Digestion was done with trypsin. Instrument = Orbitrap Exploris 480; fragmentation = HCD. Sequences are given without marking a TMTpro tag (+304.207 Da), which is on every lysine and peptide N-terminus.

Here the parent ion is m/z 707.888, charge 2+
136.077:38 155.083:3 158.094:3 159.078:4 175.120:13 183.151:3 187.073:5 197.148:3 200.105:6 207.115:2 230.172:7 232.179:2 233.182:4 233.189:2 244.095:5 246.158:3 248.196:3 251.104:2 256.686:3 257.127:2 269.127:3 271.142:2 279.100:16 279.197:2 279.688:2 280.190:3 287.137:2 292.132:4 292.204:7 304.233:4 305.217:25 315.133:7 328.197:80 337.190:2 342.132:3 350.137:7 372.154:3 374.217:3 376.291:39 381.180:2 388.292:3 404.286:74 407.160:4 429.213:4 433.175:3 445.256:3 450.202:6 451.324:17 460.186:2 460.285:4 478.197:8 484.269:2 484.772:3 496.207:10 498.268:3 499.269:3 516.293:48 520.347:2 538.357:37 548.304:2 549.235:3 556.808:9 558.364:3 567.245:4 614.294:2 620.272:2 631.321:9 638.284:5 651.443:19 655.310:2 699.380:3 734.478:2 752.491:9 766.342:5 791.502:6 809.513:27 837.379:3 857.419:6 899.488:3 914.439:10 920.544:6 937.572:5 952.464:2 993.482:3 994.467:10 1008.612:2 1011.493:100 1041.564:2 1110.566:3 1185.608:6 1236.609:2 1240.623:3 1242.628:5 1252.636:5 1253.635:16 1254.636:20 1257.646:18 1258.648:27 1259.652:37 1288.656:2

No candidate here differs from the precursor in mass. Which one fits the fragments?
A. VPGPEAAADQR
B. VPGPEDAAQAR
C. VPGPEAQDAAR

VPGPEDAAQAR, choice B. Ion matches (b and y): 8 for A, 14 for B and 9 for C.

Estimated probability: 99%
Annotation:
1011.493 → y10
404.286 → b1
516.293 → y5
376.291 → a1
305.217 → intact tag
175.120 → y1
496.207 → PGPED internal
994.467 → y10-17
914.439 → y9
631.321 → y6
857.419 → y8
429.213 → y8^2
567.245 → PGPEDA internal
558.364 → b3
499.269 → y5-17
246.158 → y2
445.256 → y4
158.094 → y1-17
699.380 → prec-17^2
374.217 → y3
899.488 → b6
993.482 → y10-18
342.132 → PED internal
381.180 → PGPE internal
271.142 → AAQ internal
1041.564 → b8
614.294 → y6-17